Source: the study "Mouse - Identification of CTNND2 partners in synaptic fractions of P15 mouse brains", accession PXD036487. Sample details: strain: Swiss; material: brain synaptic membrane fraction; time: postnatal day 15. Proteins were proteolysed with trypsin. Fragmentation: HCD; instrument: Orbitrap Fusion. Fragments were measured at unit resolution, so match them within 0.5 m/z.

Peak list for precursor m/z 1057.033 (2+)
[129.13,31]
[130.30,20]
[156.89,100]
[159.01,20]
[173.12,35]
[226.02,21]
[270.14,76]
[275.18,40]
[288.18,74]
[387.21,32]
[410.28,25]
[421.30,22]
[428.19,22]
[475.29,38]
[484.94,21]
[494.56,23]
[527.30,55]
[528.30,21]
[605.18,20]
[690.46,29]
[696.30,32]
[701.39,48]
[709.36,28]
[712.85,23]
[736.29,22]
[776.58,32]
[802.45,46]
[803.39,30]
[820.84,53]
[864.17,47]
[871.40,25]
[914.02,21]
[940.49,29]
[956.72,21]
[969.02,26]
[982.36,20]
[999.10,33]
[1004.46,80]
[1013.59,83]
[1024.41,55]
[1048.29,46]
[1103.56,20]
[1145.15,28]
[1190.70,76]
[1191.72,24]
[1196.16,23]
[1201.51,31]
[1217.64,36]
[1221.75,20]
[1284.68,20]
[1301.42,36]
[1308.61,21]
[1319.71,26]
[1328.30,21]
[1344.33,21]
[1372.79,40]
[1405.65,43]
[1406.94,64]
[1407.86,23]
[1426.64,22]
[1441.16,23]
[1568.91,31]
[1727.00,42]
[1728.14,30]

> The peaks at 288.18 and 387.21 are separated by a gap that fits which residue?
Taking the difference yields 99.03, in agreement with valine (V), residue mass 99.07.

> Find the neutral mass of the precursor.
Applying (m/z − 1.00728) × 2 yields 2112.051 Da.

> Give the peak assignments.
129.13: y1-H2O+; 270.14: b3-H2O+; 275.18: y2+; 288.18: b3+; 387.21: b4+; 475.29: y4+; 527.30: b6-H2O+; 528.30: b6-H2O+ 13C; 690.46: b7-H2O+; 701.39: y6+; 802.45: y7+; 803.39: y7+ 13C; 820.84: y15++; 864.17: y16++; 1004.46: y9+; 1013.59: y19++; 1048.29: precursor-H2O++; 1103.56: y10+; 1190.70: y11+; 1191.72: y11+ 13C; 1405.65: y13+; 1568.91: y14+; 1727.00: y16+; 1728.14: y16+ 13C

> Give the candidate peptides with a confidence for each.
SSLVSAYSQSVSDTPESIKK
Estimated probability: 99%

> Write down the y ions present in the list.
y2, y4, y6, y7, y9, y10, y11, y13, y14, y15, y16 and y19.

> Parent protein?
Double zinc ribbon and ankyrin repeat-containing protein 1 (Dzank1, Q8C008), residues 593 to 612.

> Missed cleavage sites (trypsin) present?
After K19; 1 in total.

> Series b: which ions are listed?
b3 and b4.